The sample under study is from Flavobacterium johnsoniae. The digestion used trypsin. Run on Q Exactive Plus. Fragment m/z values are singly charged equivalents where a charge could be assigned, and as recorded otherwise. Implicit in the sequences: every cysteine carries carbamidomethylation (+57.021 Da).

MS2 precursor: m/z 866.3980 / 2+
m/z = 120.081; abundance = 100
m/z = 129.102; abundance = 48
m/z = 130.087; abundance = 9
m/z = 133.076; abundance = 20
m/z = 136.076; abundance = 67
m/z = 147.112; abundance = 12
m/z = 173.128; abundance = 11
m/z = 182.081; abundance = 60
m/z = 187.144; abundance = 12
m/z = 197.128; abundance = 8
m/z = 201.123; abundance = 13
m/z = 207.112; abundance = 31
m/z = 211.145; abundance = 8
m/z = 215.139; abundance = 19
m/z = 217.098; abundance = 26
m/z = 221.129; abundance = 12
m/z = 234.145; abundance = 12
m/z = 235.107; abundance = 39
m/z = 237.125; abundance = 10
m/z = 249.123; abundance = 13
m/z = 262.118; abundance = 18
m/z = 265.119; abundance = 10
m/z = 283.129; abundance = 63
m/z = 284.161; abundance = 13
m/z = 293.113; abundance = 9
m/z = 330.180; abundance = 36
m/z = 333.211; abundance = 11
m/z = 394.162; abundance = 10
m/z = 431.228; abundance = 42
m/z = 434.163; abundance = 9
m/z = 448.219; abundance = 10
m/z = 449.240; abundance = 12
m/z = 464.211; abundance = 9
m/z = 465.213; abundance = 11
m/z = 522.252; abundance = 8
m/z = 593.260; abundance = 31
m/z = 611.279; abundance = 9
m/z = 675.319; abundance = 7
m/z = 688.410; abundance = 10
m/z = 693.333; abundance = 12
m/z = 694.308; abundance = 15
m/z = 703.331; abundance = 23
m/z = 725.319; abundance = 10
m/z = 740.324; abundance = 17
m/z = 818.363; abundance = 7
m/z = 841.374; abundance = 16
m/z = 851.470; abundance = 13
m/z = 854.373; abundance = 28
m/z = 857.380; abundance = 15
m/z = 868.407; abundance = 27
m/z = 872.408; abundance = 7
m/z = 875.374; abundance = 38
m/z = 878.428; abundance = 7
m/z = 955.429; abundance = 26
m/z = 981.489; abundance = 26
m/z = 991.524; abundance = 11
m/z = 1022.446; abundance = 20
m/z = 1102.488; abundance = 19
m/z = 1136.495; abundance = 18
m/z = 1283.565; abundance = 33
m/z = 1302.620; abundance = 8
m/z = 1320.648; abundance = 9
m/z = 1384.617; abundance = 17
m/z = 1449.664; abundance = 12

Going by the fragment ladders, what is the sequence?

For the precursor at m/z 866.3980 in charge state 2+, the neutral mass is 1730.781 Da.

Start at 19.018 (water plus a proton) and follow the y series from the C-terminus:
y1 182.081: +163.063 = Y
y2 283.129: +101.048 = T
y(n) 703.331: +420.202 = a gap, left open
y(n) 818.363: +115.032 = D
y(n) 875.374: +57.011 = G
y(n) 1022.446: +147.072 = F
y(n) 1136.495: +114.049 = N
y(n) 1283.565: +147.070 = F
y(n) 1384.617: +101.052 = T
Gap between the last y ion and the whole peptide (MH+): 347.17 = a gap, left open

We read the b series from the N-terminus, starting from a proton (1.007):
b2 235.107: +234.100 = a gap that could be A + Y, or F + S, or H + P
b4 449.240: +214.133 = a gap that could be L/I + T
b(n) 1449.664: +1000.424 = a gap, left open
Step from the final b ion to the whole peptide (MH+ - H2O): 264.11 = a gap that could be T + Y

Between the cleavages of b 235.107 and y 1384.617, by the precursor mass: 113.07 = L/I

Sequence with mass gaps: [234.100 Da]LTFNFGD[420.202 Da]TY. I and L are not distinguished.

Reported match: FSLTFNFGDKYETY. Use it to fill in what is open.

234.100 Da is FS, whose residues add up to 234.100.
420.202 Da is KYE, whose residues add up to 420.201.
Peptide mass: 1730.783 Da (calculated).

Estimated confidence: confident, 99%
Labelled peaks: 182.08 [y1]; 283.13 [y2]; 703.33 [y5]; 818.36 [y6]; 875.37 [y7]; 1022.45 [y8]; 1136.50 [y9]; 1283.57 [y10]; 1384.62 [y11]; 235.11 [b2]; 449.24 [b4]; 1320.65 [b11]; 1449.66 [b12]; 265.12 [y2-H2O]; 394.16 [y3-H2O]; 217.10 [b2-H2O]; 330.18 [b3-H2O]; 431.23 [b4-H2O]; 693.33 [b6-NH3]; 1302.62 [b11-H2O]; 207.11 [a2]; 857.38 [parent-H2O++]; 173.13 [int SL-CO]; 187.14 [int LT-CO]; 197.13 [int LT-H2O]; 201.12 [int SL]; 215.14 [int LT]; 221.13 [int TF-CO]; 249.12 [int TF]; 262.12 [int FN]; 293.11 [int YE]; 448.22 [int FGDK]; 464.21 [int GDKY]; 522.25 [int KYET]; 120.08 [imm(F)]; 136.08 [imm(Y)]